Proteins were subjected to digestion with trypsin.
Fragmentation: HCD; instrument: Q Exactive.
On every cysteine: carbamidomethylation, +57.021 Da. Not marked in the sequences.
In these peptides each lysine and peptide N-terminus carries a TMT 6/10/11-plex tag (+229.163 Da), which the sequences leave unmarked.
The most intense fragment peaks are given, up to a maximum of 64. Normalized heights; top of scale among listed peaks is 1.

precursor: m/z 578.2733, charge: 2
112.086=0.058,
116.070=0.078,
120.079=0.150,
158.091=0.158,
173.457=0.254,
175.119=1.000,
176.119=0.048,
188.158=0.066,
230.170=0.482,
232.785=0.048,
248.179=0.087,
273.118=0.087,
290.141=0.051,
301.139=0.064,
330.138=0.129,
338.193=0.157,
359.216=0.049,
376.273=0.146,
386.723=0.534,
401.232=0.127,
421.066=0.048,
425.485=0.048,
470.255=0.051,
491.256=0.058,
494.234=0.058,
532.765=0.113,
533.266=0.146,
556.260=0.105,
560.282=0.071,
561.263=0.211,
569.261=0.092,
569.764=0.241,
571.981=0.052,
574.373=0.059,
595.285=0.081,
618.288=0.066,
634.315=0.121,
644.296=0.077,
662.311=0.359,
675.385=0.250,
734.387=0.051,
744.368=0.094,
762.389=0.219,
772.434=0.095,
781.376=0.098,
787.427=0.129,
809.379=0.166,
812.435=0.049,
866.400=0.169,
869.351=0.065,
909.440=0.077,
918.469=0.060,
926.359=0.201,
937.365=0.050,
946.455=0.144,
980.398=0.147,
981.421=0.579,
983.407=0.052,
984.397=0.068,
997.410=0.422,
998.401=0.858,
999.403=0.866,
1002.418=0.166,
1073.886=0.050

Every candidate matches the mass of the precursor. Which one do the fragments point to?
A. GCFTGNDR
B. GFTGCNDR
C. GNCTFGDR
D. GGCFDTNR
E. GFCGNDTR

The answer is C.

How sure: 0.99
Fragment annotation: 175.119 -> y1; 290.141 -> y2; 494.234 -> y4; 595.285 -> y5; 869.351 -> y7; 401.232 -> b2; 561.263 -> b3; 662.311 -> b4; 809.379 -> b5; 866.400 -> b6; 981.421 -> b7; 158.091 -> y1-NH3; 273.118 -> y2-NH3; 330.138 -> y3-NH3; 644.296 -> b4-H2O; 533.266 -> a3; 634.315 -> a4; 569.261 -> precursor-H2O^2+; 569.764 -> precursor-NH3^2+; 112.086 -> imm. R-NH3; 120.079 -> imm. F; 230.170 -> intact tag